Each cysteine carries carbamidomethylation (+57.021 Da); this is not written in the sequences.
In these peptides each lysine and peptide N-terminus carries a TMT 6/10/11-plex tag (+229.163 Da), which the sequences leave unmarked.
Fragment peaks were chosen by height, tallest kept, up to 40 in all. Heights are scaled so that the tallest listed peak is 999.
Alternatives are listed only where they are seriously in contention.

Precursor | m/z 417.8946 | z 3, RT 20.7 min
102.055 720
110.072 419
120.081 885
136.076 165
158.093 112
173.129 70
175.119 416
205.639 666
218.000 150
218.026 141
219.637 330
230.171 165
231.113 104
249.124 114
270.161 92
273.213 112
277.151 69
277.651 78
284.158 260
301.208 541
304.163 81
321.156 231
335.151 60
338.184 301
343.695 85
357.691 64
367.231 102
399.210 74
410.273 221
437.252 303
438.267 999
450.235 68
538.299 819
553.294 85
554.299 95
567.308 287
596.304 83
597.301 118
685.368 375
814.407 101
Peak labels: y1 +R 175.12 | y2 +Y 338.18 | y3 +V 437.25 | y4 +T 538.30 | y5 +F 685.37 | y6 +E 814.41 | b1 +A 301.21 | b2 +H 438.27 | b2(2+) 219.64 | b3 +E 567.31 | b3(2+) 284.16 | b4(2+) +F 357.69 | y1-NH3 158.09 | y2-NH3 321.16 | b5-H2O(2+) 399.21 | a1 273.21 | a2 410.27 | int FT-H2O 231.11 | int FT 249.12 | imm(E) 102.06 | imm(H) 110.07 | imm(F) 120.08 | imm(Y) 136.08 | intact tag 230.17
Putative peptide: AHEFTVYR
Confidence: almost certain
Not ruled out: none found
Mass error: +0.7 ppm | Matched intensity: 80% | Bond coverage: 7 of 7 | Source protein: BOS complex subunit NCLN (Ncln, Q5XIA1) | Measured neutral mass: 1250.662 Da | Cleavage: one end was not made by the enzyme | Order taken from the database: none

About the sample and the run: Sample source (organism): Rattus norvegicus. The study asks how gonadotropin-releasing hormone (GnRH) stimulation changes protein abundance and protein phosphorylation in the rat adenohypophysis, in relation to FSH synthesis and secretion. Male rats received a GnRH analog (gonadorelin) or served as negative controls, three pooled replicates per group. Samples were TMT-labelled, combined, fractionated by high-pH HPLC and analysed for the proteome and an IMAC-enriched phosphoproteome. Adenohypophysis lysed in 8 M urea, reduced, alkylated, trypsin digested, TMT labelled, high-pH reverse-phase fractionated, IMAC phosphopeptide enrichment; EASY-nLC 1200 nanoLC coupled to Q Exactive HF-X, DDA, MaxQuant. Experimental condition: material: adenohypophysis; multiplexed conditions: negative control and GnRH (gonadorelin) treated. Digestion of the proteins employed trypsin. Fragmentation mode: HCD.